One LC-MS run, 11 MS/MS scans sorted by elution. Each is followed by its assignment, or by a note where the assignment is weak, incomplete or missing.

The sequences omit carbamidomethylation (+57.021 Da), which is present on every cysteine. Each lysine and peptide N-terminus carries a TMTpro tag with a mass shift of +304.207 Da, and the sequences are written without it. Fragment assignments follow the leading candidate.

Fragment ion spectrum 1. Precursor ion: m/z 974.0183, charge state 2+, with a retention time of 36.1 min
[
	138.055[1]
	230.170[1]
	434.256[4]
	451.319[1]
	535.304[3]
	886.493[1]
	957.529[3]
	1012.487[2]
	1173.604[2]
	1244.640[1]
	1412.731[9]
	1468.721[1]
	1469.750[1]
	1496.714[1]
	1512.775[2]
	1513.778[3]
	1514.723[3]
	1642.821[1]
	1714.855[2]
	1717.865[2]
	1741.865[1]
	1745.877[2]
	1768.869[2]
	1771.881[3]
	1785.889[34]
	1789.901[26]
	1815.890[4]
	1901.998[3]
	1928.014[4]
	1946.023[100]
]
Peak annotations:
- 451.319: y1
- 1173.604: y9
- 1244.640: y10
- 1412.731: y12
- 1513.778: y13
- 434.256: b1
- 535.304: b2
- 1012.487: b7
- 1496.714: b13
- 1468.721: a13
Sequence: ETPAASEAPSSAAK with a sodium ion in place of a proton (+21.982 Da) (unlocalised) [uncertain]
Neutral mass: 1946.022 Da

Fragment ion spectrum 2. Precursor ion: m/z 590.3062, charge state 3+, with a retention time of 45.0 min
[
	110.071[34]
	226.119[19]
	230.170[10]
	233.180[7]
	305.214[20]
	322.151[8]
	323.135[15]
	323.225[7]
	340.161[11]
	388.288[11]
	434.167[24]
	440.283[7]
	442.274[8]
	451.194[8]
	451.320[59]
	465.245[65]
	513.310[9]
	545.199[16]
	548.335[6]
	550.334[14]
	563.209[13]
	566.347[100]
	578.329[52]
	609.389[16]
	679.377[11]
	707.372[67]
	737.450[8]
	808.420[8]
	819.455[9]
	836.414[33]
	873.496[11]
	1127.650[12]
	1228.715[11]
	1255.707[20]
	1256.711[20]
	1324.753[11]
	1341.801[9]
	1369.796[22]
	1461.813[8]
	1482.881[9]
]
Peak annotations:
- 451.320: y1
- 566.347: y2
- 819.455: y5
- 465.245: b1
- 578.329: b2
- 707.372: b3
- 836.414: b4
- 548.335: y2-H2O
- 550.334: a2
- 679.377: a3
- 808.420: a4
- 305.214: whole tag
Sequence: CLEENN(-nh3)GVDK [outside chance]; alternatively CLEEN(-nh3)NGVDK [outside chance]; alternatively CIEENN(-nh3)GVDK [outside chance]
Neutral mass: 1767.897 Da

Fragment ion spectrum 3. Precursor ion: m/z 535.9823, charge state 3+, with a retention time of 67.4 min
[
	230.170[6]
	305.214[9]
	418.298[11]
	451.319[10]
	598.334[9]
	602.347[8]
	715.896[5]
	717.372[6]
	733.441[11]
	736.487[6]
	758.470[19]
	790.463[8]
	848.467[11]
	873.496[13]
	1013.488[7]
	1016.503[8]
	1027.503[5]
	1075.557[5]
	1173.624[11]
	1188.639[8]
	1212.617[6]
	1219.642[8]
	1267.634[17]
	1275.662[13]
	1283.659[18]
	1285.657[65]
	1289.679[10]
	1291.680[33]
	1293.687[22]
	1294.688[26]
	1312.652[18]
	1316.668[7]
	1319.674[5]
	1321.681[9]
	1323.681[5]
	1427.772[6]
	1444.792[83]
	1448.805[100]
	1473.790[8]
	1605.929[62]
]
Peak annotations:
- 451.319: y1
- 736.487: y4
- 873.496: y5
- 1075.557: y7
- 1188.639: y8
- 418.298: b1
- 733.441: b4
- 1605.929: precursor
- 305.214: whole tag
Sequence: ILSDDTALK plus a sodium ion in place of a proton (+21.982 Da), site not determined [uncertain]
Neutral mass: 1604.925 Da

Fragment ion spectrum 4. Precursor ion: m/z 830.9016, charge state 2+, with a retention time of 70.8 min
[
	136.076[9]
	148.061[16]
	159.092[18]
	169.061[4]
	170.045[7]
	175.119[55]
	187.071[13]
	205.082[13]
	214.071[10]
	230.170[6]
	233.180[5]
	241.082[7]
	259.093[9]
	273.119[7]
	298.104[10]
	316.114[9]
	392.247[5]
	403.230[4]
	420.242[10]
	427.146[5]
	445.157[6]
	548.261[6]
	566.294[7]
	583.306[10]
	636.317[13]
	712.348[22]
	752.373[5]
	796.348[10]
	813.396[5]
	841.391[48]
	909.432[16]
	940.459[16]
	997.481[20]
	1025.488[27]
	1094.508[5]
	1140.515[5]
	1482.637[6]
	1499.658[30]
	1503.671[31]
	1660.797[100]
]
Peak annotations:
- 175.119: y1
- 403.230: y3
- 566.294: y4
- 752.373: y5
- 1025.488: y7
- 1140.515: y8
- 392.247: b1
- 636.317: b3
- 796.348: b4
- 909.432: b5
- 273.119: y2-NH3
- 1660.797: precursor
- 136.076: immonium Y
- 159.092: immonium W
Sequence: SEDCLWYLDR [secure]
Modified residues: only the fixed ones | Calculated mass: 1659.7887 Da | Error: -0.1 ppm | Explained intensity: 46% | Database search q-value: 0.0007 | Neutral mass: 1659.789 Da

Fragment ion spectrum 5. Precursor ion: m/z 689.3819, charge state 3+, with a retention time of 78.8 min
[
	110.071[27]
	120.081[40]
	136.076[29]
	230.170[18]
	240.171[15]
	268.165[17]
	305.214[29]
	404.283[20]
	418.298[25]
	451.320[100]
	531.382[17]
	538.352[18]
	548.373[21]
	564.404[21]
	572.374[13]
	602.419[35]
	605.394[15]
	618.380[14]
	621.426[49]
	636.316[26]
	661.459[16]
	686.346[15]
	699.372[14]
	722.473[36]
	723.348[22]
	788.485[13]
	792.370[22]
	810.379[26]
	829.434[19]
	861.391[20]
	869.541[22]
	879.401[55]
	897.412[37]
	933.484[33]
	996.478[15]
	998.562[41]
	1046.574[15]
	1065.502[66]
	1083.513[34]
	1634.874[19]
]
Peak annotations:
- 451.320: y1
- 564.404: y2
- 621.426: y3
- 722.473: y4
- 869.541: y5
- 636.316: b3
- 723.348: b4
- 810.379: b5
- 897.412: b6
- 996.478: b7
- 1083.513: b8
- 792.370: b5-H2O
- 879.401: b6-H2O
- 1065.502: b8-H2O
- 120.081: immonium F
- 305.214: whole tag
Sequence: DTDSSSVSIFTGIK selected as M+1 [secure]
Modified residues: only the fixed ones | Calculated mass: 2064.1236 Da | Explained intensity: 55% | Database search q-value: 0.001 | Neutral mass: 2065.124 Da (M+1 peak)

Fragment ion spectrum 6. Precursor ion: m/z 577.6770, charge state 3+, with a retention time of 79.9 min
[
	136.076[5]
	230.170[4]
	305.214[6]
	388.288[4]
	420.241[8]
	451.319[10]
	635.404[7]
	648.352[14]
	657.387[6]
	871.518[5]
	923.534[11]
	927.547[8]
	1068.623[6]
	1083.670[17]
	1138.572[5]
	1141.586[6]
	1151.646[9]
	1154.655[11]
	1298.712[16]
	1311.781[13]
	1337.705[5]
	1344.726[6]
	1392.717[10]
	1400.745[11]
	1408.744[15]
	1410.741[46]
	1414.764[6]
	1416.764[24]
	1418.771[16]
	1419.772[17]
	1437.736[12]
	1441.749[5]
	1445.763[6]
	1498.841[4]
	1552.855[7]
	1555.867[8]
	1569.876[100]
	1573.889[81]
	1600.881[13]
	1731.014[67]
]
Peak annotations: none
Sequence: unassigned
Neutral mass: 1730.009 Da

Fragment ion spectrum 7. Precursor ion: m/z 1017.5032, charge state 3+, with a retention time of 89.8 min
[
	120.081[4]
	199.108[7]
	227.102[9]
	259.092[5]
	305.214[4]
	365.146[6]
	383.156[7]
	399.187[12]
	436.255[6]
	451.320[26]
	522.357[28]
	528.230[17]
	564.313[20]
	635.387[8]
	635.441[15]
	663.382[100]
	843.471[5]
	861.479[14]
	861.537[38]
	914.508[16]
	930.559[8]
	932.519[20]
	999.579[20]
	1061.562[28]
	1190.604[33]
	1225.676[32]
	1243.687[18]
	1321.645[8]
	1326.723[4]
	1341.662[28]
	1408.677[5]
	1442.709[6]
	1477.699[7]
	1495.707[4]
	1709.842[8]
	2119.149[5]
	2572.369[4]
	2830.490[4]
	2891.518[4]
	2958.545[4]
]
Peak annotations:
- 451.320: y1
- 522.357: y2
- 635.441: y3
- 861.537: y5
- 1341.662: y9
- 1442.709: y10
- 436.255: b1
- 564.313: b2
- 663.382: b3
- 861.479: b5
- 932.519: b6
- 1061.562: b7
- 1190.604: b8
- 1321.645: b9
- 1408.677: b10
- 1495.707: b11
- 1709.842: b13
- 930.559: y6-H3PO4
- 1243.687: y9-H3PO4
- 843.471: b5-H2O
- 914.508: b6-H2O
- 1477.699: b11-H2O
- 635.387: a3
- 199.108: int. PT
- 227.102: int. PE
- 259.092: int. EE
- 399.187: int. PTAE
- 528.230: int. PTAEE
- 305.214: whole tag
Sequence: MQVPTAEEMSSLTPESS(ph)PELAK [probable]
Modified residues: phosphorylation on S17 | Calculated mass: 3049.4886 Da | Error: -0.3 ppm | Explained intensity: 84% | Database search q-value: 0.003 | Neutral mass: 3049.488 Da

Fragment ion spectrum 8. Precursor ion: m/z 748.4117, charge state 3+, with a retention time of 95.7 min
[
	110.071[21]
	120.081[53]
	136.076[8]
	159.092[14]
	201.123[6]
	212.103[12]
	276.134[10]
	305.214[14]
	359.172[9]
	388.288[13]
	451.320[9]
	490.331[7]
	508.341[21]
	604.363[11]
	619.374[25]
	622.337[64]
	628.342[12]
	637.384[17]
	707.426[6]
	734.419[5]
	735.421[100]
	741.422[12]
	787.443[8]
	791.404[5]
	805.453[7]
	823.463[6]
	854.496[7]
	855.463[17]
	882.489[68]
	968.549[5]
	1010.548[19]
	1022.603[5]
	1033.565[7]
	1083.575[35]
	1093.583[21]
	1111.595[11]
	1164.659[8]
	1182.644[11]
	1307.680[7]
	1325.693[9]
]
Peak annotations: none
Sequence: unknown
Neutral mass: 2242.213 Da

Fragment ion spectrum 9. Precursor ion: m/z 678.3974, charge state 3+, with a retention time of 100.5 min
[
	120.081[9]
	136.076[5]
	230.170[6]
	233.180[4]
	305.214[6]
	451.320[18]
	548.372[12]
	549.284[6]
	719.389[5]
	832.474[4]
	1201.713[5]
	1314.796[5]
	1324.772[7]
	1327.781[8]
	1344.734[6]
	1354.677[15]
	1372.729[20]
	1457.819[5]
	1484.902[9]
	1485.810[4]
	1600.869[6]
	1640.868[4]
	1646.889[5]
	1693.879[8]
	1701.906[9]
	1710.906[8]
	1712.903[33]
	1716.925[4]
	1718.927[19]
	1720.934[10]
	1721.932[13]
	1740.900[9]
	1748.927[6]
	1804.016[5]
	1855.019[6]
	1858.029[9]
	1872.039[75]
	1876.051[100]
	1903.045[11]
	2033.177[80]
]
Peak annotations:
- 451.320: y1
- 548.372: y2
- 1201.713: y7
- 1314.796: y8
- 1484.902: y10
- 549.284: b2
- 719.389: b4
- 832.474: b5
- 1372.729: b9
- 1485.810: b10
- 1344.734: a9
- 1457.819: a10
- 2033.177: precursor
- 136.076: immonium Y
- 305.214: whole tag
Sequence: EDAVLYLLEIPK plus a sodium ion in place of a proton (+21.982 Da), site not determined [probable]
Neutral mass: 2032.170 Da

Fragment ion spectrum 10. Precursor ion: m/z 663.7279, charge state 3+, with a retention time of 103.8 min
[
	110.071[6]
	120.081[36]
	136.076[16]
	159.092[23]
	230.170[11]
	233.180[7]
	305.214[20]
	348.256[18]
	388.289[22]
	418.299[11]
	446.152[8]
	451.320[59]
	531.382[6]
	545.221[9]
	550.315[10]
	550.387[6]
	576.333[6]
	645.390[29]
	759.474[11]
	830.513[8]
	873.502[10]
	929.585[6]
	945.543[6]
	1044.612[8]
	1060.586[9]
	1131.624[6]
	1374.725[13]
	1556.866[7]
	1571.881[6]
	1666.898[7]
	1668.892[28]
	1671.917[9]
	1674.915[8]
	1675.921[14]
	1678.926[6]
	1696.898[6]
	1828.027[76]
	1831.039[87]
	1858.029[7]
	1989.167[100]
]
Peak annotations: none
Sequence: unidentified
Neutral mass: 1988.162 Da

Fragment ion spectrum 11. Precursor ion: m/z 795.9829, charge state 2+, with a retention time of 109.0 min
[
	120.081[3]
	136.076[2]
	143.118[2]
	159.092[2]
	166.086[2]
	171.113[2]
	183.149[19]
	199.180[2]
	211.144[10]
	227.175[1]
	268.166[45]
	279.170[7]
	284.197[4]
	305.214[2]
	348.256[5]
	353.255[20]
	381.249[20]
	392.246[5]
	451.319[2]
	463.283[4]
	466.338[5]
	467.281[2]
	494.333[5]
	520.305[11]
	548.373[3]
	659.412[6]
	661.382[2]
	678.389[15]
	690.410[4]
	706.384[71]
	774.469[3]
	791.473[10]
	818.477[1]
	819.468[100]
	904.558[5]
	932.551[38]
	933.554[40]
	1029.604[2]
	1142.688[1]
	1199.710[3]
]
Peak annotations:
- 166.086: y1
- 279.170: y2
- 659.412: y6
- 392.246: b1
- 463.283: b2
- 520.305: b3
- 706.384: b4
- 819.468: b5
- 932.551: b6
- 1029.604: b7
- 1142.688: b8
- 1199.710: b9
- 678.389: a4
- 791.473: a5
- 904.558: a6
- 143.118: int. IG-CO
- 171.113: int. IG
- 183.149: int. IP-CO
- 199.180: int. II-CO
- 211.144: int. IP
- 227.175: int. II
- 268.166: int. PIG
- 284.197: int. IGL
- 381.249: int. IPIG
- 494.333: int. PIGLL
- 120.081: immonium F
- 159.092: immonium W
- 305.214: whole tag
- 933.554: b6 M+1
Sequence: SAGWIIPIGLLF [secure]
Modified residues: only the fixed ones | Calculated mass: 1589.9506 Da | Error: +0.4 ppm | Explained intensity: 90% | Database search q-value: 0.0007 | Neutral mass: 1589.951 Da

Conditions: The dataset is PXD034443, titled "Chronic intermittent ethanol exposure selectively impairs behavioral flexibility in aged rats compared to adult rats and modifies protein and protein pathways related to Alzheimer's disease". This sample is of Rattus norvegicus origin. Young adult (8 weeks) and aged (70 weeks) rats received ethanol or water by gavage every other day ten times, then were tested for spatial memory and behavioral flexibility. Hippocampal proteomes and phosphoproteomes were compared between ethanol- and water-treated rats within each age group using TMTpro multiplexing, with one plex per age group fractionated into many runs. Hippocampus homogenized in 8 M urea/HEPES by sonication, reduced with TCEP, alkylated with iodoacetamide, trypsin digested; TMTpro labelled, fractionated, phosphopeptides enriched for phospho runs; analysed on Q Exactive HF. Experimental condition: material: hippocampus; time: aged (70 weeks old at start); tmt mix: ethanol gavage and water gavage rats; fraction: 17. The protein sample was treated with trypsin for digestion. MS instrument: Q Exactive HF.